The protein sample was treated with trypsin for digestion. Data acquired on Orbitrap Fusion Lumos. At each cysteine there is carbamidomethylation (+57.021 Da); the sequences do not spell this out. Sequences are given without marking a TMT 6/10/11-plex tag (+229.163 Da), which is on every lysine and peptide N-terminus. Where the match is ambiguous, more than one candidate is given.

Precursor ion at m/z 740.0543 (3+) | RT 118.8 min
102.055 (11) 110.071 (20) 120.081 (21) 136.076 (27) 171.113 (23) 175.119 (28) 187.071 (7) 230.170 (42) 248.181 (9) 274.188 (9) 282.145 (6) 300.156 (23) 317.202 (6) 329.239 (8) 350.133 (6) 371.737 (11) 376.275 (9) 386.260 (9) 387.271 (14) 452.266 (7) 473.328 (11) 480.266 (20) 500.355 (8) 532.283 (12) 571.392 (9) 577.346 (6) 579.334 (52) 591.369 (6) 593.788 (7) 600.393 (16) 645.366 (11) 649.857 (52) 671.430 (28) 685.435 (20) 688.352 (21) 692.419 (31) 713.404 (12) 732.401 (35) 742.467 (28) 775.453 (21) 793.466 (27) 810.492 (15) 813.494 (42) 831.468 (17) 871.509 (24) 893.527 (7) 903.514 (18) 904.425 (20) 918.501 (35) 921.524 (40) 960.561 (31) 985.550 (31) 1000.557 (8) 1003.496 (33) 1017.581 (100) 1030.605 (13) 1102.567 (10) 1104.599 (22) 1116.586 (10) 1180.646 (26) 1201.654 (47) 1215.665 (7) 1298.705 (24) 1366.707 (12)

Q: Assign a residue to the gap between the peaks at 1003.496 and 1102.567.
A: For a gap of 99.071, the match is valine (V), with residue mass 99.068.

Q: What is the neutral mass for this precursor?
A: From (m/z − 1.00728) × 3 we get 2217.141 Da.

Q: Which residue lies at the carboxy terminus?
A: R = arginine.

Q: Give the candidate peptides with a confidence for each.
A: LSGIAAENMVVTDVYNHR
Probability correct: 99%

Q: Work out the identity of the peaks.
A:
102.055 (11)[immonium E] 110.071 (20)[immonium H] 120.081 (21)[none] 136.076 (27)[immonium Y] 171.113 (23)[none] 175.119 (28)[y1] 187.071 (7)[none] 230.170 (42)[tag ion] 248.181 (9)[none] 274.188 (9)[none] 282.145 (6)[none] 300.156 (23)[none] 317.202 (6)[none] 329.239 (8)[none] 350.133 (6)[none] 371.737 (11)[none] 376.275 (9)[none] 386.260 (9)[none] 387.271 (14)[none] 452.266 (7)[none] 473.328 (11)[none] 480.266 (20)[none] 500.355 (8)[none] 532.283 (12)[none] 571.392 (9)[none] 577.346 (6)[none] 579.334 (52)[none] 591.369 (6)[none] 593.788 (7)[none] 600.393 (16)[b4] 645.366 (11)[none] 649.857 (52)[none] 671.430 (28)[b5] 685.435 (20)[none] 688.352 (21)[y5] 692.419 (31)[none] 713.404 (12)[none] 732.401 (35)[none] 742.467 (28)[b6] 775.453 (21)[none] 793.466 (27)[none] 810.492 (15)[none] 813.494 (42)[none] 831.468 (17)[none] 871.509 (24)[b7] 893.527 (7)[none] 903.514 (18)[none] 904.425 (20)[y7] 918.501 (35)[none] 921.524 (40)[none] 960.561 (31)[none] 985.550 (31)[b8] 1000.557 (8)[none] 1003.496 (33)[y8] 1017.581 (100)[none] 1030.605 (13)[none] 1102.567 (10)[y9] 1104.599 (22)[none] 1116.586 (10)[b9] 1180.646 (26)[none] 1201.654 (47)[none] 1215.665 (7)[b10] 1298.705 (24)[none] 1366.707 (12)[none]

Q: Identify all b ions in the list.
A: b4, b5, b6, b7, b8, b9 and b10.

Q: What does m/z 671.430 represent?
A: m/z 671.430 represents b5, namely the first 5 residues (LSGIA), charge 1+.

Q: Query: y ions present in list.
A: y1, y5, y7, y8 and y9.